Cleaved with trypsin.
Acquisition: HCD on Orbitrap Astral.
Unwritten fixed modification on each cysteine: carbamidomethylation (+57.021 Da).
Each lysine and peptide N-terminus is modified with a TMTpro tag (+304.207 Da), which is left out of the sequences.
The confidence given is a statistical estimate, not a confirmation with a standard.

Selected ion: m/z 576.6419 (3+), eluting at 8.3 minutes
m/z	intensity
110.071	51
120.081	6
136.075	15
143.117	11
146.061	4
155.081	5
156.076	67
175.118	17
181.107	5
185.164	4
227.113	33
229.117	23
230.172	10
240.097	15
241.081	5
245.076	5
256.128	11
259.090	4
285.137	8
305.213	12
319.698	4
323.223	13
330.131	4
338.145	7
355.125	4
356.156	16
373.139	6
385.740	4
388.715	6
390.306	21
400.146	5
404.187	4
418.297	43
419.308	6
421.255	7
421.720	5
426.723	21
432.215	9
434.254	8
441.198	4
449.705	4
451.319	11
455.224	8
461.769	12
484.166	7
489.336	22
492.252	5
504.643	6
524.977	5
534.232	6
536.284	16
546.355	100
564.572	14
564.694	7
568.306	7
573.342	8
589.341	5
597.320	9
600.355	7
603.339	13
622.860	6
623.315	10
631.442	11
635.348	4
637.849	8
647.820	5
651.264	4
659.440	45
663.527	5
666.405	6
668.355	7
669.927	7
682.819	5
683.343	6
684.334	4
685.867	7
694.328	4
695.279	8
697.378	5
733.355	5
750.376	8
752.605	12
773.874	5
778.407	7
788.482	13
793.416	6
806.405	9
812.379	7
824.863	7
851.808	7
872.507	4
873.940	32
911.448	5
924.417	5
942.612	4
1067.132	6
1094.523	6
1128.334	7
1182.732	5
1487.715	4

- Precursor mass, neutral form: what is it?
  1726.904 Da, i.e. (m/z − 1.00728) × 3.

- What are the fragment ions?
  156.076: y1 | 227.113: y2 | 356.156: y3 | 455.224: y4 | 568.306: y5 | 683.343: y6 | 812.379: y7 | 418.297: b1 | 489.336: b2 | 546.355: b3 | 659.440: b4 | 788.482: b5 | 338.145: y3-H2O | 390.306: a1 | 631.442: a4 | 229.117: int. DL | 245.076: int. ED | 110.071: imm(H) | 305.213: whole tag

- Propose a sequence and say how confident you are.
  IAGLEQEDLVEAH
Reliability: 99%

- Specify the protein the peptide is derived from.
  NAD-dependent protein deacetylase sirtuin-2 (SIRT2, Q8IXJ6), residues 175 to 187.

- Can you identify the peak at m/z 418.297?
  At m/z 418.297: b1, corresponding to the first residue (I), charge 1+.

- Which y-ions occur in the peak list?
  y1, y2, y3, y4, y5, y6 and y7.

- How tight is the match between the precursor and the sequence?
  We calculate m/z 576.6427, so the error is -1.4 ppm.